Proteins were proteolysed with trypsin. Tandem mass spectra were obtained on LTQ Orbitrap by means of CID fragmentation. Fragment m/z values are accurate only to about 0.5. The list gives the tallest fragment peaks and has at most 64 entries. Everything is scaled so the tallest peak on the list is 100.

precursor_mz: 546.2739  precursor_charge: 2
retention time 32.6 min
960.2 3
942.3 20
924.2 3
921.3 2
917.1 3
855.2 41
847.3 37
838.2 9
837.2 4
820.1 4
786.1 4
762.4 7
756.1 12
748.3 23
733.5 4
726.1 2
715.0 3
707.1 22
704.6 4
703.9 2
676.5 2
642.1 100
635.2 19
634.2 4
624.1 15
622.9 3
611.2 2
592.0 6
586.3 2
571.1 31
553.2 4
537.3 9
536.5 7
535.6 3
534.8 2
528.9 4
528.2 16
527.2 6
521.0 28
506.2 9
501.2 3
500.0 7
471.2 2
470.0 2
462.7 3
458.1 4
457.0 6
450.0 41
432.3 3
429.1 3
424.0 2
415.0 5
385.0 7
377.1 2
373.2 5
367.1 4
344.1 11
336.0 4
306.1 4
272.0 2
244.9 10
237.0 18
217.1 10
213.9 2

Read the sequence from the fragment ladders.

The precursor at m/z 546.2739 with charge 2+ has a neutral mass of 1090.533 Da.

y-ion series, C-terminus onward, starting at 19.018 (water plus a proton):
y2 237.0: +218.0 = a gap that fits A + F, or A + M(+15.99), or C + D, or M + S (order open)
y3 336.0: +99.0 = V
y4 450.0: +114.0 = N
y5 521.0: +71.0 = A
y6 592.0: +71.0 = A
y7 707.1: +115.1 = D
From the final y ion to the full peptide (MH+): 384.4 = a gap (residues unknown)

Beginning at a proton (1.007), read the b ions from the N-terminus:
b? 272.0: +271.0 = a gap that fits D + R (order open)
b? 385.0: +113.0 = L/I
b? 500.0: +115.0 = D
b? 571.1: +71.1 = A
b? 642.1: +71.0 = A
b? 756.1: +114.0 = N
b? 855.2: +99.1 = V
b? 942.3: +87.1 = S
MH+ less water exceeds the last b ion by 131.2, corresponding to M

Result: {271.0}LDAANVSM, incomplete where a mass is shown. L stands for leucine or isoleucine, which have the same mass.

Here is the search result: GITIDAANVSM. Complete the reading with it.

271.0 = GIT (calculated 271.153)
The peptide's calculated mass is 1090.533 Da.

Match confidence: 0.99
Peak identities: 237.0 y2+, 336.0 y3+, 450.0 y4+, 521.0 y5+, 592.0 y6+, 707.1 y7+, 272.0 b3+, 385.0 b4+, 500.0 b5+, 571.1 b6+, 642.1 b7+, 756.1 b8+, 855.2 b9+, 942.3 b10+, 367.1 b4-H2O+, 624.1 b7-H2O+, 837.2 b9-H2O+, 838.2 b9-NH3+, 924.2 b10-H2O+, 537.3 precursor-H2O++, 501.2 b5+ 13C